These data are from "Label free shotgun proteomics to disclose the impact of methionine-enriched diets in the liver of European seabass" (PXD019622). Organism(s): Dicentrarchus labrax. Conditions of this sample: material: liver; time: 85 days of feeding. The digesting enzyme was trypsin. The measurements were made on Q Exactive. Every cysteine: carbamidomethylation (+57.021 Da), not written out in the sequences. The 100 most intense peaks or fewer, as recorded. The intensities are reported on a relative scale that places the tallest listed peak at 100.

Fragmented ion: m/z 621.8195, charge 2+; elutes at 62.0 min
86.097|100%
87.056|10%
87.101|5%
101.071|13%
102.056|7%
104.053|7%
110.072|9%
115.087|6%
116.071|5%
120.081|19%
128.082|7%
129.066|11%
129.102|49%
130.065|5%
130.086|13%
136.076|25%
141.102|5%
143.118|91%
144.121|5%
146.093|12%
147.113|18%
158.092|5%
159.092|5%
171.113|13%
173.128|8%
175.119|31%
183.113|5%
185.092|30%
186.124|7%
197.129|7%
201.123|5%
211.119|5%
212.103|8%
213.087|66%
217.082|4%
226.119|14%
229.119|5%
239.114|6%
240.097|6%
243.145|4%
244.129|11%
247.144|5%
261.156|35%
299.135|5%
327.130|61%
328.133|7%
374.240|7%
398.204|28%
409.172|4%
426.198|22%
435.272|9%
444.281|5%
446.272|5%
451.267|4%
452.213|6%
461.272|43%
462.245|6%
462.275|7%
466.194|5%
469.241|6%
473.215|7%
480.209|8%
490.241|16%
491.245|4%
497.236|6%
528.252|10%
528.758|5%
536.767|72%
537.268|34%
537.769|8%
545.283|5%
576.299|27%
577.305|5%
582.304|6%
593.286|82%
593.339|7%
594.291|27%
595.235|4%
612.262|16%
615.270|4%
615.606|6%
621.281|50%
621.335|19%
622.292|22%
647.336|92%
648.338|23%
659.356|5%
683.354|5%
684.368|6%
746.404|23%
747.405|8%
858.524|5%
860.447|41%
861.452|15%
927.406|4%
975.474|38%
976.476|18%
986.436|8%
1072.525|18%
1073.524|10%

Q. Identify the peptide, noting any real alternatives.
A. GLPDNVADSLNK
How sure: almost certain, 99%

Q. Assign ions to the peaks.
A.
86.097,L/I immonium
647.336,y6
143.118,a2
536.767,y10^2
213.087,internal PD
327.130,internal PDN
129.102,y1-H2O
461.272,y4
860.447,y8
975.474,y9
261.156,y2
537.268,y10^2 isotope
185.092,internal PD-CO
576.299,y5
746.404,y7
648.338,y6 isotope
426.198,internal PDNV
1072.525,y10
147.113,y1
976.476,y9 isotope
612.262,internal PDNVAD
861.452,y8 isotope
130.086,y1-NH3
171.113,b2
244.129,y2-NH3
1073.524,y10 isotope
87.056,N immonium
528.252,y10-NH3^2
480.209,b5-NH3
537.769,y10^2 2nd isotope
747.405,y7 isotope
173.128,internal SL-CO
374.240,y3
328.133,internal PDN isotope
462.275,y4 isotope
497.236,b5
469.241,a5
144.121,a2 isotope
577.305,y5 isotope
201.123,internal SL
528.758,y10-NH3^2 isotope
87.101,L/I immonium isotope
183.113,internal SL-H2O
243.145,y2-H2O